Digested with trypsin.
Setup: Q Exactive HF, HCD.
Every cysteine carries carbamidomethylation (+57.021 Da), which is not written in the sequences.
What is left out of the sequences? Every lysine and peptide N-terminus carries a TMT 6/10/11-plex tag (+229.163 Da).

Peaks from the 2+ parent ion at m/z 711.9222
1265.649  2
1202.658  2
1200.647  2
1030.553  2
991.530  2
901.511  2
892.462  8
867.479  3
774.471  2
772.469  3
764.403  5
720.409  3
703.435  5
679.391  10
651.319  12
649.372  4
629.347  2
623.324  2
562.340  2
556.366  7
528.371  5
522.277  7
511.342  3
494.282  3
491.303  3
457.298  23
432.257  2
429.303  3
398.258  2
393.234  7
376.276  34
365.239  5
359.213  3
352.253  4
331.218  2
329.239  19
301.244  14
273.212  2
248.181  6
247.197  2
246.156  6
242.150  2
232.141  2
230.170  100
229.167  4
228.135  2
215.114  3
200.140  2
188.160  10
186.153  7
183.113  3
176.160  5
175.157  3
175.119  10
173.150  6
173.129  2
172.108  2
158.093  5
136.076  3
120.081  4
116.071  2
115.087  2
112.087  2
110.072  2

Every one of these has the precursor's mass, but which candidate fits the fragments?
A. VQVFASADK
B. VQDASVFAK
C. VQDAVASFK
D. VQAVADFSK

A: VQVFASADK. Matched b and y ions per candidate: 11 for A, 3 for B, 3 for C and 3 for D.

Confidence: 99%
Assignments: 230.17 intact tag | 376.28 y1 | 457.30 b2 | 329.24 b1 | 301.24 a1 | 556.37 b3 | 528.37 a3 | 703.44 b4 | 649.37 y4 | 120.08 Imm-F | 867.48 y6 | 429.30 a2 | 720.41 y5 | 491.30 y2 | 562.34 y3 | 774.47 b5
Further peaks fit a co-eluting peptide: YEELQVTVGR (2+, m/z 711.89): 175.12 y1 | 232.14 y2 | 432.26 y4 | 522.28 b2 | 651.32 b3 | 764.40 b4 | 772.47 y7 | 892.46 b5 | 901.51 y8 | 991.53 b6 | 1030.55 y9